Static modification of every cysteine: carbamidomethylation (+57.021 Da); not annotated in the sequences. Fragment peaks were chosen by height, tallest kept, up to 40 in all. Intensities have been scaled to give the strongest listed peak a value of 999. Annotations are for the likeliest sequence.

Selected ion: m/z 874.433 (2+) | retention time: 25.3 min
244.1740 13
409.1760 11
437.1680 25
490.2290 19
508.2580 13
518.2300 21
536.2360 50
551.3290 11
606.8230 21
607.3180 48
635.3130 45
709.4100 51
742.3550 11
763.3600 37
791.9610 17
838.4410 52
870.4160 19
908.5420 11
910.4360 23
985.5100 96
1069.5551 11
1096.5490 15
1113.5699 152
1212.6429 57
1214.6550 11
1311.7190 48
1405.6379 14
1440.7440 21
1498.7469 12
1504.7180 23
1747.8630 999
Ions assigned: y5 551.3290, y7 +AS 709.4100, y8 +E 838.4410, y9 +F 985.5100, y10 +Q 1113.5699, y11 +V 1212.6429, y11^2 606.8230, y12 +V 1311.7190, y13 +E 1440.7440, b4 437.1680, b5 +V 536.2360, b6 +V 635.3130, b7 +Q 763.3600, b8 +F 910.4360, b13 1405.6379, b14 +V 1504.7180, y10-NH3 1096.5490, b5-H2O 518.2300, parent 1747.8630
Call: SYGEVVQFEASAHVPK 99%
Bonds covered: 10 of 15
Observed mass: 1746.851 Da
Order not fixed by the main ion series: S1-G3, A10-S11, A12-H13, P15-K16

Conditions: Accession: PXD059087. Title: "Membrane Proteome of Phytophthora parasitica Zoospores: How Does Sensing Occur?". The sample was prepared from Phytophthora nicotianae. Recorded for this sample: material: zoospore cell body membrane fraction; time: zoospore stage; medium: V8 liquid medium, then 2% water agar for 7 days, zoospores released in water; extract: membrane-enriched (Mem-PER), SDS-PAGE gel band in-gel tryptic digest. Peptides were produced with trypsin as the protease. Spectra were acquired on timsTOF Pro.